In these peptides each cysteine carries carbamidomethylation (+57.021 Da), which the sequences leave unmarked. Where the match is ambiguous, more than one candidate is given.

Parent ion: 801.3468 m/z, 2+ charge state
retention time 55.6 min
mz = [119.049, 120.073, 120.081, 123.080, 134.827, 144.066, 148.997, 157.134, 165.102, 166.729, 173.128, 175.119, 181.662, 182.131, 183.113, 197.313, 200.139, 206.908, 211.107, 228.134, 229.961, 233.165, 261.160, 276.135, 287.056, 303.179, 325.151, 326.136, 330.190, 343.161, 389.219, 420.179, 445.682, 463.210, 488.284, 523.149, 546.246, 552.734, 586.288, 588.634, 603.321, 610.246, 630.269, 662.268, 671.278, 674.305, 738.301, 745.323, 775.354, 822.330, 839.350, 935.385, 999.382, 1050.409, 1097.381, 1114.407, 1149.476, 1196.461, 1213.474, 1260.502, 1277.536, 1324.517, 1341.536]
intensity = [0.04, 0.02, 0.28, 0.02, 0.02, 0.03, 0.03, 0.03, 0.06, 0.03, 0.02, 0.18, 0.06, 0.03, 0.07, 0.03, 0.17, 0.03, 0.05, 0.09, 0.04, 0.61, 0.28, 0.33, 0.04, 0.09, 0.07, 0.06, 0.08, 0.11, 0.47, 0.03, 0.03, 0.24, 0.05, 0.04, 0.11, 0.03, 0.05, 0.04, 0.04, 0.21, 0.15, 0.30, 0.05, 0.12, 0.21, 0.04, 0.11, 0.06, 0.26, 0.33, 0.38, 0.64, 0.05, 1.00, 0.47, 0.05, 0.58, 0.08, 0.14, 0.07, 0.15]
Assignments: 175.119 is y1 +R, 303.179 is y2 +Q, 463.210 is y3 +C, 610.246 is y4 +M[+15.9949], 738.301 is y5 +Q, 839.350 is y6 +T, 420.179 is y6 2+, 999.382 is y7 +C, 1114.407 is y8 +D, 1213.474 is y9 +V, 1341.536 is y10 +Q, 671.278 is y10 2+, 261.160 is b2 +LF, 389.219 is b3 +Q, 488.284 is b4 +V, 603.321 is b5 +D, 546.246 is y4-CH4SO, 674.305 is y5-CH4SO, 775.354 is y6-CH4SO, 822.330 is y6-NH3, 935.385 is y7-CH4SO, 1050.409 is y8-CH4SO, 1097.381 is y8-NH3, 1149.476 is y9-CH4SO, 1196.461 is y9-NH3, 1277.536 is y10-CH4SO, 1324.517 is y10-NH3, 662.268 is y10-H2O 2+, 586.288 is b5-NH3, 233.165 is a2, 200.139 is internal QV-CO, 228.134 is internal QV, 276.135 is internal FQ, 343.161 is internal QVD, 120.081 is imm. F
First choice: LFQVDCTQM[+15.9949]CQR
Chance of being right: 0.99
Error: -0.4 ppm
Source protein: Uncharacterized protein (A4S10_01059, A0A066RVX7)
Residues: 31-42
Organism: Mycobacterium tuberculosis

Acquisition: Sampled organism(s): Mycobacterium tuberculosis H37Rv. Enzyme: trypsin. Instrument for these spectra: Orbitrap Eclipse.